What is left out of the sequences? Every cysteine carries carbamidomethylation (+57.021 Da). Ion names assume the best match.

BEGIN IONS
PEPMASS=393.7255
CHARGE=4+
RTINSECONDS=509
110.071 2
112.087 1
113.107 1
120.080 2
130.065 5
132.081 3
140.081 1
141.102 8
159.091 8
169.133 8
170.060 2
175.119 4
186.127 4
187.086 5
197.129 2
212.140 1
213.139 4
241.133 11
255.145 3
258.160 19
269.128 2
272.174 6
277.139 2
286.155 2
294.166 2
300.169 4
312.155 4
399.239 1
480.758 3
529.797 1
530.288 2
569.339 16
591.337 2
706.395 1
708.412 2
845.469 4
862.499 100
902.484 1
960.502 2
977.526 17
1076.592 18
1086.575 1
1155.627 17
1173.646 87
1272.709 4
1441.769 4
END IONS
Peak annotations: H immonium = 110.071; R-NH3 immonium = 112.087; W immonium = 159.091; internal-VP-CO = 169.133; y1 = 175.119; internal-VP = 197.129; y2-NH3 = 255.145; internal-WV-CO = 258.160; y2 = 272.174; internal-WV = 286.155; y10++++ = 294.166; b2 = 300.169; internal-PVD = 312.155; b3 = 399.239; y8-NH3++ = 480.758; y9-H2O++ = 529.797; y9-NH3++ = 530.288; y5 = 569.339; y6-NH3 = 708.412; y7-NH3 = 845.469; y7 = 862.499; y8-NH3 = 960.502; y8 = 977.526; y9 = 1076.592; y10-H2O = 1155.627; y10 = 1173.646; y11 = 1272.709; y12-NH3 = 1441.769
Top candidate: IWVPVDHRPSLPR
Confidence in the match: confident, 98%
Calculated monoisotopic mass: 1570.8732 Da
Share of listed intensity explained: 86%
Backbone bonds with an ion: 8 of 12
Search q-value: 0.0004
Precursor neutral mass: 1570.873 Da
Residues whose order the peaks leave open: I1-W2, H7-R8, P9-L11

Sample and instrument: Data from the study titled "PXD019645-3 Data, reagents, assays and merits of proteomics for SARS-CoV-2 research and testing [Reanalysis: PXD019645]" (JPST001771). The peptides come from proteins digested with trypsin. Instrument = Orbitrap Fusion Lumos.